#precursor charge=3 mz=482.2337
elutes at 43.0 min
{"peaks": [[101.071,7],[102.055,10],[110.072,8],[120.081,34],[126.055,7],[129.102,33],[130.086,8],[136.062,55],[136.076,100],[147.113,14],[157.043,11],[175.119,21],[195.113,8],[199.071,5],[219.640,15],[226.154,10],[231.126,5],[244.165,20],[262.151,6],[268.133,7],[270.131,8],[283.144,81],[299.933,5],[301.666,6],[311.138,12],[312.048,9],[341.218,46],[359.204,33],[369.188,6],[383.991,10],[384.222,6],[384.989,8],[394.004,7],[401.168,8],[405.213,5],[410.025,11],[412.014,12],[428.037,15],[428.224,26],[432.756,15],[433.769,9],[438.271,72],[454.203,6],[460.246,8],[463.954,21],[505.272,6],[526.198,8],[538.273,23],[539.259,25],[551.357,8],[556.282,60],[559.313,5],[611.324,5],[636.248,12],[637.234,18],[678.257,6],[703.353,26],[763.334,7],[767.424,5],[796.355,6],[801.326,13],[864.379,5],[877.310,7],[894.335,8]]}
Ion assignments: 102.055 is imm E, 129.102 is y(1)-H2O, 130.086 is y(1)-NH3, 147.113 is y(1), 219.640 is y(4)++, 226.154 is y(2)-H2O, 244.165 is y(2), 283.144 is b(3)-NH3, 341.218 is y(3), 369.188 is b(4)-H3PO4, 384.222 is y(7)++, 438.271 is y(4), 551.357 is y(5), 678.257 is b(6), 767.424 is y(7), 796.355 is b(8)-H3PO4, 877.310 is b(8)-NH3, 894.335 is b(8)
Likeliest peptide: KGNS[+79.9663]PNSELPPPK
ID confidence: 0.98
Other contenders: none in contention
Modified residues: phosphorylation on S4
Calculated mass: 1443.6759 Da
Explained intensity: 34%
Bonds covered: 6 of 12
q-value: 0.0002
Source protein: Protein PRRC2A (PRRC2A, Q5TM26)
Position in protein: 377-389
Taxon: Macaca mulatta
Observed mass: 1443.679 Da
Order taken from the database: K1-N6, S7-E8

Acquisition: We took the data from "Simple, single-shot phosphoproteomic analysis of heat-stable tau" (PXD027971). Species listed for the study: Macaca mulatta and Rattus norvegicus. Digestion protease: trypsin. Data acquired on Q Exactive.